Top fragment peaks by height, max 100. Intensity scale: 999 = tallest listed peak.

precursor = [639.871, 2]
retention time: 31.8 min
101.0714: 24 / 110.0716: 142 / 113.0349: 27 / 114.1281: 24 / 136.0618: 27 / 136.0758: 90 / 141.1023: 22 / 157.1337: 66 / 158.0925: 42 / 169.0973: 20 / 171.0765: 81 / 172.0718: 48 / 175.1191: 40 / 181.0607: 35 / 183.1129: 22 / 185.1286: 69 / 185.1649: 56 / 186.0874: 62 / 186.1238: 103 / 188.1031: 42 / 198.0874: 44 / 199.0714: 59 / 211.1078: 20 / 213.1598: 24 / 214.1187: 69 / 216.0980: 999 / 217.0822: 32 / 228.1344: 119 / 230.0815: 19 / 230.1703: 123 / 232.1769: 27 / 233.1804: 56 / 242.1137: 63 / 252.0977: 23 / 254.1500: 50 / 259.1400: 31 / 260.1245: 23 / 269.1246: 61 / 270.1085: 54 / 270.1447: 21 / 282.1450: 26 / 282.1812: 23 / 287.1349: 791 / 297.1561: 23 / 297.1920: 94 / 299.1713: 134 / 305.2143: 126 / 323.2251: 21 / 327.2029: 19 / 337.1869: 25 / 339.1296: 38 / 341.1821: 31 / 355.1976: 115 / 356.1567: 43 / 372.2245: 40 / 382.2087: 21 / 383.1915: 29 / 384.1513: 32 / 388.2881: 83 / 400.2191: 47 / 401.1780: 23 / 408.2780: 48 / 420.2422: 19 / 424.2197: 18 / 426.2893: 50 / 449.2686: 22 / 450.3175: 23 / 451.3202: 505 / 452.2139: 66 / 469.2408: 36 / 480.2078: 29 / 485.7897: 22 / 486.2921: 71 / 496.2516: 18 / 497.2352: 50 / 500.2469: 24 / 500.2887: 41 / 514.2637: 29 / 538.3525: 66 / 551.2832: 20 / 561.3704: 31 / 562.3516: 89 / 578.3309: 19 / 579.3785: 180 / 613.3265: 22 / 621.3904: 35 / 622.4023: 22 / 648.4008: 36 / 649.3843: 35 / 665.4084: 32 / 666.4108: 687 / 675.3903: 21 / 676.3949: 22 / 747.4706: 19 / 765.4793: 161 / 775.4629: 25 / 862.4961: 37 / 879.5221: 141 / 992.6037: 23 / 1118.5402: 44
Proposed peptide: TNALNVSQK(+304.21)
Est. probability: 99%
Mods: a TMTpro tag on K9
Molecular formula: C48[13C]7H96N14[15N]2O18
Monoisotopic mass: 1277.7264 Da
Matched intensity: 67%
Cleavages seen: 7 of 8
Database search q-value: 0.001
Protein match: BRISC and BRCA1-A complex member 1 (BABAM1, Q9NWV8)
Protein positions: 118-126
Species: Homo sapiens
Precursor neutral mass: 1277.727 Da
Ion assignments: b2 = 216.10, b3 = 287.13, y3 = 666.41, y1 = 451.32, y2 = 579.38, y4 = 765.48, y5 = 879.52, int. NAL = 299.17, intact tag = 305.21, int. LN = 228.13, int. NV-CO = 186.12, y2-NH3 = 562.35, int. NV = 214.12, int. AL = 185.13, int. AL-CO = 157.13, int. NA = 186.09, b3-H2O = 269.12, b2-NH3 = 199.07, b3-NH3 = 270.11, b5-NH3 = 497.24, b4 = 400.22, b2-H2O = 198.09, a2 = 188.10, int. NA-CO = 158.09, a4 = 372.22, y5-NH3 = 862.50, y3-H2O = 648.40, y3-NH3 = 649.38, y2-H2O = 561.37, a3 = 259.14, b4-NH3 = 383.19, b5 = 514.26, imm Q = 101.07, y6 = 992.60, b6 = 613.33, b4-H2O = 382.21, int. LNV = 327.20, y4-H2O = 747.47, b5-H2O = 496.25

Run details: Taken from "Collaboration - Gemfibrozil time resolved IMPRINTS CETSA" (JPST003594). Species: Homo sapiens. Proteins were proteolysed with trypsin. Run on Q Exactive, fragmented with HCD.